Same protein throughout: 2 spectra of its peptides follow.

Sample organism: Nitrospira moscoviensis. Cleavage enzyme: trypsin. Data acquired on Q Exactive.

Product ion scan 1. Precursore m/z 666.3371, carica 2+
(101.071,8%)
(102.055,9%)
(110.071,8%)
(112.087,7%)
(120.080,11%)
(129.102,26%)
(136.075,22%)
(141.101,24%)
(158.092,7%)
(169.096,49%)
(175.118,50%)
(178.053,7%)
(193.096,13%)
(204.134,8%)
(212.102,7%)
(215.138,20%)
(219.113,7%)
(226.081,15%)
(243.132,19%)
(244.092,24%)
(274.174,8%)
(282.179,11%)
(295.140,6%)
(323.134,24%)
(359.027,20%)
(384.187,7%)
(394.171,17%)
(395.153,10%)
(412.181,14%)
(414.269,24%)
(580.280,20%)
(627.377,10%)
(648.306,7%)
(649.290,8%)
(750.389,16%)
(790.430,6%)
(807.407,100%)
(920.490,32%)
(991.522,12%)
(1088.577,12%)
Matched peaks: 175.118 = y1 +R | 580.280 = y5 | 750.389 = y7 +GI | 807.407 = y8 +G | 920.490 = y9 +I | 991.522 = y10 +A | 1088.577 = y11 +P | 244.092 = b2 +EN | 412.181 = b4 +PA | 158.092 = y1-NH3 | 226.081 = b2-H2O | 323.134 = b3-H2O | 394.171 = b4-H2O | 395.153 = b4-NH3 | 102.055 = a1 | 384.187 = a4 | 141.101 = internal PA-CO | 169.096 = internal PA | 212.102 = internal NP | 282.179 = internal PAI | 112.087 = immonium R-NH3 | 120.080 = immonium F
Sequence: ENPAIGGIGSNFR, almost certain

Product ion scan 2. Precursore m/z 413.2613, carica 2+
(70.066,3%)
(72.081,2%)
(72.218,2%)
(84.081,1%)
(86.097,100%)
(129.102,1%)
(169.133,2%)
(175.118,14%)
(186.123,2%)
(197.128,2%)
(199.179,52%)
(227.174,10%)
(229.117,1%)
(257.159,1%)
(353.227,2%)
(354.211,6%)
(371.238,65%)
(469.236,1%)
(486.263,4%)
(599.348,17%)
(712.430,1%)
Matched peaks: 175.118 = y1 +R | 371.238 = y3 +PV | 486.263 = y4 +D | 599.348 = y5 +L | 712.430 = y6 +I | 227.174 = b2 +LI | 257.159 = y2-NH3 | 353.227 = y3-H2O | 354.211 = y3-NH3 | 469.236 = y4-NH3 | 199.179 = a2 | 169.133 = internal PV-CO | 197.128 = internal PV | 229.117 = internal LD | 70.066 = immonium P | 72.081 = immonium V | 86.097 = immonium L/I
Sequence: LILDPVR, almost certain

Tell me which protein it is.
Multidrug efflux system protein (NITMOv2_0025, A0A0K2G6J6).

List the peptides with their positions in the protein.
LILDPVR (188-194), ENPAIGGIGSNFR (705-717).

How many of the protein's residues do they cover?
20 of 1084 residues; coverage 2%.